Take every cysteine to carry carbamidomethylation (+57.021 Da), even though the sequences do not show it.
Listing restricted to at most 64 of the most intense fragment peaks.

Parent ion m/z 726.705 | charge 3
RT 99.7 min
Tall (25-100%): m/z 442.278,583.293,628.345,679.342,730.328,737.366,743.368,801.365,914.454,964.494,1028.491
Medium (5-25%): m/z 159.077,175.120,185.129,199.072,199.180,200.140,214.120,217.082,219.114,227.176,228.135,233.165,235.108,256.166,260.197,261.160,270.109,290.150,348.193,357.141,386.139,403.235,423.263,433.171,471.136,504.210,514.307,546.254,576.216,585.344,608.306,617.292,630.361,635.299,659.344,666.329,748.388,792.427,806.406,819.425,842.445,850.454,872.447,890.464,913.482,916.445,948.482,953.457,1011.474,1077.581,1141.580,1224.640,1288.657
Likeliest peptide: ASESFLLAAFLNLAM(+15.99)CYLK
Match probability: 99%
Share of listed intensity explained: 58% | Cleavages seen: 13 of 18 | Measured neutral mass: 2177.093 Da
Peak identities:
260.197,y_2
423.263,y_3
583.293,y_4
730.328,y_5
801.365,y_6
914.454,y_7
1028.491,y_8
1141.580,y_9
1288.657,y_10
159.077,b_2
635.299,b_6
748.388,b_7
819.425,b_8
890.464,b_9
666.329,y_5-CH4SO
737.366,y_6-CH4SO
850.454,y_7-CH4SO
964.494,y_8-CH4SO
1011.474,y_8-NH3
1077.581,y_9-CH4SO
1224.640,y_10-CH4SO
270.109,b_3-H2O
357.141,b_4-H2O
504.210,b_5-H2O
617.292,b_6-H2O
872.447,b_9-H2O
256.166,internal LAA
290.150,internal AAF
348.193,internal SFL
403.235,internal LAAF
471.136,internal M(+15.99)CY

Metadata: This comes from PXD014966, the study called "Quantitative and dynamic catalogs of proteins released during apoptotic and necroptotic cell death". Taxonomy: Homo sapiens. Recorded for this sample: time: 7 h; method: label-free. Proteins were subjected to digestion with trypsin. Fragment ions were generated by HCD.